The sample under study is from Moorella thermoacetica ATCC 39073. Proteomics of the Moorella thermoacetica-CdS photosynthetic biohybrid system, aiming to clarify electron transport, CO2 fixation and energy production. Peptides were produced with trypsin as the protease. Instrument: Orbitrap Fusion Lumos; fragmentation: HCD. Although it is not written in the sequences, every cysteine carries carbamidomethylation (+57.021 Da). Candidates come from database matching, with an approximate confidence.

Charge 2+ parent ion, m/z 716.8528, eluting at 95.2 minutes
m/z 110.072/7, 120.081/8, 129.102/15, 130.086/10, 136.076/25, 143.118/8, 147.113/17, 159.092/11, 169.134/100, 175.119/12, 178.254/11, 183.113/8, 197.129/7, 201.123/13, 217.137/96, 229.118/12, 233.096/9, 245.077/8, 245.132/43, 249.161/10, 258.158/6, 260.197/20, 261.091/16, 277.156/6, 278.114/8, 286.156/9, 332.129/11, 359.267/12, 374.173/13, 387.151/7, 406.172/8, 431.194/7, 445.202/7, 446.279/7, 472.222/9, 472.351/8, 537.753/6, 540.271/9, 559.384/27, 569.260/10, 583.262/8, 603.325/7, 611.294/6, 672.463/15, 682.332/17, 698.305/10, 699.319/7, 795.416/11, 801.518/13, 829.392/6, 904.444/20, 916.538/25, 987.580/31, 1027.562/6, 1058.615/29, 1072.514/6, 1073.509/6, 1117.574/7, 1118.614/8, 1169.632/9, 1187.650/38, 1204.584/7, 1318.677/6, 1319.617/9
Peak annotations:
mz,ion
147.113,y1 +K
260.197,y2 +L
446.279,y3 +W
904.444,y7
1204.584,y10 +SNV
1319.617,y11 +D
229.118,b2 +LD
129.102,y1-H2O
130.086,y1-NH3
201.123,a2
159.092,imm. W
Peptide: LDSNVDDLDWLK
P(correct): 90%
PTMs: none
Formula: C63H97N15O23
Precursor mass error: +2.0 ppm
Backbone bonds with an ion: 6 of 11
From protein: NADH-quinone oxidoreductase subunit K (nuoK, Q2RJU0)
Location: 90-101
Organism: Moorella thermoacetica
Residues the ladder does not order: S3-V5, D6-D9
Apparently also in the isolation window: LMEAADEISLVLK/2 at m/z 716.39, with b2 245.132, y3 359.267, b3 374.173, y4 472.351, y5 559.384, y6 672.463, y8 916.538, y9 987.580, y10 1058.615, y11 1187.650